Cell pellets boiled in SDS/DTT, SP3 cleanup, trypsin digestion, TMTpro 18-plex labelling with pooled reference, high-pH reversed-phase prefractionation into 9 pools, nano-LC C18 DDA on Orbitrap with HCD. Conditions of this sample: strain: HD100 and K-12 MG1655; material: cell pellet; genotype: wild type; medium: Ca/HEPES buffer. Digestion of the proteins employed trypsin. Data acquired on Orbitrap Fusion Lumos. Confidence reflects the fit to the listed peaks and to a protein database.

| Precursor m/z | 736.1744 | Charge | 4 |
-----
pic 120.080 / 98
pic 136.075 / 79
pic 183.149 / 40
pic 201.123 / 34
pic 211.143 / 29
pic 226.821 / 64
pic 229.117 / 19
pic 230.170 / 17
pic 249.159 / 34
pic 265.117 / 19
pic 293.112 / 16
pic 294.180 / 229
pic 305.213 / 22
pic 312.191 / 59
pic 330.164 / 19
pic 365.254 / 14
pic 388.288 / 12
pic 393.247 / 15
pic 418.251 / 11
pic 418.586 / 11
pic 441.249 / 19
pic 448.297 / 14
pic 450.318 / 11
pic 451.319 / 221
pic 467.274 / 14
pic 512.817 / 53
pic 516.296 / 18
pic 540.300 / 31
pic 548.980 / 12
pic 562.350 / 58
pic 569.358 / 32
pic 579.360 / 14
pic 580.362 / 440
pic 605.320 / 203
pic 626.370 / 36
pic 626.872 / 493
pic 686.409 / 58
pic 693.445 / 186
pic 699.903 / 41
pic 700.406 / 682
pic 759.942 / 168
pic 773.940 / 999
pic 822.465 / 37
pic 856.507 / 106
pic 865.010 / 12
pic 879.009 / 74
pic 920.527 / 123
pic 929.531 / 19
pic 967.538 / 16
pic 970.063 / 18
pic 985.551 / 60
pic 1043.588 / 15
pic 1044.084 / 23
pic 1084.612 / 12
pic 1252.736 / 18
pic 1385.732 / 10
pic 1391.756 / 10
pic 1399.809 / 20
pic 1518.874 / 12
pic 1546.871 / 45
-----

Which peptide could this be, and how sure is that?
[+304.2071]-K[+304.2071]ASELDFFPLTVEYIEK[+304.2071]
How sure: very strong, 99%

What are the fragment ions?
451.319,y1
580.362,y2
693.445,y3
856.507,y4
985.551,y5
1084.612,y6
448.297,b3²⁺
512.817,b4²⁺
569.358,b5²⁺
1252.736,b6
626.872,b6²⁺
1399.809,b7
700.406,b7²⁺
1546.871,b8
773.940,b8²⁺
822.465,b9²⁺
879.009,b10²⁺
929.531,b11²⁺
1043.588,b13²⁺
562.350,y2-H2O
967.538,y5-H2O
920.527,b11-H2O²⁺
970.063,b12-H2O²⁺
1518.874,a8
183.149,PL-CO internal
201.123,TV internal
211.143,PL internal
229.117,LD internal
265.117,EY-CO internal
293.112,EY internal
294.180,PLT-H2O internal
312.191,PLT internal
330.164,SEL internal
540.300,PLTVE internal
120.080,immonium F
136.075,immonium Y
305.213,whole tag
1044.084,b13²⁺ iso1